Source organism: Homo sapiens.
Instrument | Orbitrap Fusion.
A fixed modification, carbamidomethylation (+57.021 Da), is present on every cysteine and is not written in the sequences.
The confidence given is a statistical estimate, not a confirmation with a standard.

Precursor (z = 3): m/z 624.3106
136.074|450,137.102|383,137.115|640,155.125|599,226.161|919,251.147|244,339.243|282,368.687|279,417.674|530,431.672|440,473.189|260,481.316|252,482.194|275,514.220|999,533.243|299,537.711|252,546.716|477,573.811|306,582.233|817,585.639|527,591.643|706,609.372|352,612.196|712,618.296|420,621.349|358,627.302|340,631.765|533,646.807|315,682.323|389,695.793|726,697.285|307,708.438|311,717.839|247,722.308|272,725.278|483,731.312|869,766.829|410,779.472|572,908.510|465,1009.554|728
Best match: YR(+10)S(ph)DIHTEAVQAALAK(+8)
Assignment confidence: 0.99
Elemental formula: C65[13C]12H126N17[15N]6O28P | Precursor mass error: -0.3 ppm | Intensity explained: 91% | Backbone bonds with an ion: 12 of 15 | Species: Homo sapiens | Neutral mass: 1869.910 Da | Order not shown by the fragments: Y1-D4
Fragment matches:
155.13,y1
226.16,y2
339.24,y3
481.32,y5
609.37,y6
708.44,y7
779.47,y8
908.51,y9
1009.55,y10
573.81,y11^2
612.20,b4
725.28,b5
431.67,b6^2
482.19,b7^2
546.72,b8^2
582.23,b9^2
631.77,b10^2
695.79,b11^2
731.31,b12^2
766.83,b13^2
137.12,y1-H2O
621.35,y12-H2O^2
514.22,b4-H3PO4
627.30,b5-H3PO4
473.19,b7-H2O^2
537.71,b8-H2O^2
533.24,b9-H3PO4^2
646.81,b11-H3PO4^2
682.32,b12-H3PO4^2
722.31,b12-H2O^2
717.84,b13-H3PO4^2
697.29,a5
591.64,precursor-H3PO4^3
618.30,precursor-H2O^3
251.15,internal IH
136.07,imm. Y